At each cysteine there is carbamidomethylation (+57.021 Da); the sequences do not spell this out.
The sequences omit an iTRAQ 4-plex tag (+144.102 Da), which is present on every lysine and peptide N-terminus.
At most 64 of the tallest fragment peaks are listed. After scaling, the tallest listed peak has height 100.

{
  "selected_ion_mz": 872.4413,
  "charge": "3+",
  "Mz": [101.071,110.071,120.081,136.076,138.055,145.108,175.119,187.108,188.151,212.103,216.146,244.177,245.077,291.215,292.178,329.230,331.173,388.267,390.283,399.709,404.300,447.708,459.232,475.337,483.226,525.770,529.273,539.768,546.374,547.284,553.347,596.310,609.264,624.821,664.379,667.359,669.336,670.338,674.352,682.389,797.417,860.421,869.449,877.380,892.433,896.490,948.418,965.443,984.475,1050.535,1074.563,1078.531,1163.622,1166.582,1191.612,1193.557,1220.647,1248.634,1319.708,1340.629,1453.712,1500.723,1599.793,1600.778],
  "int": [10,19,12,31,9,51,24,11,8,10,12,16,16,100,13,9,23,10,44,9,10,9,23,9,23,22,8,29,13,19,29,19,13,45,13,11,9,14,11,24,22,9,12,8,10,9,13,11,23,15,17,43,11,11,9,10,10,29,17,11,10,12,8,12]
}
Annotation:
* 291.22 = y1
* 145.11 = cleaved tag
* 624.82 = b10²⁺
* 390.28 = y2
* 1078.53 = b8
* 136.08 = Y immonium
* 539.77 = b8²⁺
* 553.35 = y3
* 1248.63 = b10
* 682.39 = y4
* 331.17 = b2
* 483.23 = b7²⁺
* 797.42 = y5
* 596.31 = b9²⁺
* 245.08 = ED internal
* 1050.54 = a8
* 948.42 = b7-NH3
* 609.26 = b4
* 664.38 = y4-H2O
* 216.15 = b1
* 1163.62 = a9
* 965.44 = b7
* 674.35 = b11²⁺
* 1220.65 = a10
* 101.07 = Q immonium
* 447.71 = b6²⁺
* 896.49 = y6
* 1191.61 = b9
* 860.42 = b14²⁺
* 188.15 = a1
* 877.38 = b6-NH3
Peptide call: ADYDREALLGVQEDVDEYVK
Match probability: 0.99
PTMs: only the fixed ones | Monoisotopic mass: 2614.3006 Da | Precursor mass error: +0.6 ppm | Cleavages seen: 15 of 19 | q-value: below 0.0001 | Stretches of unproven order: Y3-D4, R5-E6, Q12-D14

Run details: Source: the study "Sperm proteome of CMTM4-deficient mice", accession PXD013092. Material from Mus musculus was analysed. Experimental condition: material: sperm; itraq mix: Cmtm4 knockout and wild type. Digested with trypsin. MS instrument: Q Exactive.